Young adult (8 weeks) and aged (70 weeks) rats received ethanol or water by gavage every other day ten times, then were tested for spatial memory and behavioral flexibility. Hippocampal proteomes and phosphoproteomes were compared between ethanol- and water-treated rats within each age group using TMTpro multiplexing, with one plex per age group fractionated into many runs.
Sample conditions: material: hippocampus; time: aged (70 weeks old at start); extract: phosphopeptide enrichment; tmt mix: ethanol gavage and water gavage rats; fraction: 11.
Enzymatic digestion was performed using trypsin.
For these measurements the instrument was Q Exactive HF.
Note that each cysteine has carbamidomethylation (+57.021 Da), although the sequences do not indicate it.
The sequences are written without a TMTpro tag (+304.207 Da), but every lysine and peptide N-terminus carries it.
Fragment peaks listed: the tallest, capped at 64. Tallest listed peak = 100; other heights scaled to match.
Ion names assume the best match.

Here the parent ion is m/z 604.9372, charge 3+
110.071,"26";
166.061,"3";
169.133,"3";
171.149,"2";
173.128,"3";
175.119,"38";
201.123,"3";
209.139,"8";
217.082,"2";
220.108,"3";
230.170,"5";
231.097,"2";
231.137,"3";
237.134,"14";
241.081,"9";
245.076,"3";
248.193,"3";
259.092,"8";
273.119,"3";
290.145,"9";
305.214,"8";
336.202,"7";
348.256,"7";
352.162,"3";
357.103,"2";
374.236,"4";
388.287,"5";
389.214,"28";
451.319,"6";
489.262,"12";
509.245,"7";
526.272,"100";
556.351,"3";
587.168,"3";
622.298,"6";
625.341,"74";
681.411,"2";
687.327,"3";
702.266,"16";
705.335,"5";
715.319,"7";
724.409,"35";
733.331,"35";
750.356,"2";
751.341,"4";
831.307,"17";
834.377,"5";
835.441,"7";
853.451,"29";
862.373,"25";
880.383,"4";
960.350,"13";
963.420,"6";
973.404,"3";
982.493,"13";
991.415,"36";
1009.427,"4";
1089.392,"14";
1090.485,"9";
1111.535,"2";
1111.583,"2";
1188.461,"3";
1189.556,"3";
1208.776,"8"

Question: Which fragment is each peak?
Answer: 175.119 y1 | 290.145 y2 | 389.214 y3 | 526.272 y4 | 625.341 y5 | 724.409 y6 | 853.451 y7 | 982.493 y8 | 1111.535 y9 | 702.266 b3 | 831.307 b4 | 960.350 b5 | 1089.392 b6 | 1188.461 b7 | 273.119 y2-NH3 | 509.245 y4-NH3 | 835.441 y7-H2O | 489.262 b2-H3PO4 | 733.331 b4-H3PO4 | 862.373 b5-H3PO4 | 991.415 b6-H3PO4 | 1090.485 b7-H3PO4 | 1189.556 b8-H3PO4 | 209.139 int. VH-CO | 217.082 int. DE-CO | 231.097 int. EE-CO | 237.134 int. VH | 241.081 int. EE-H2O | 245.076 int. DE | 259.092 int. EE | 336.202 int. VVH | 352.162 int. HVD | 110.071 immonium H | 305.214 whole tag

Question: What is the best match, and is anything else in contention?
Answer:
* S[Phospho]DDEEEVVHVDR (prob. 0.99)

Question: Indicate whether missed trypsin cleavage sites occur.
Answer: No.

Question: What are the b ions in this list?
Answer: b3, b4, b5, b6 and b7.

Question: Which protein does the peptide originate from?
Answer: Syntaxin-1B (Stx1b, P61265), residues 14 to 25.

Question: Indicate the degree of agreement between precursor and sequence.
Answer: The expected m/z is 604.9373, making the error -0.1 ppm.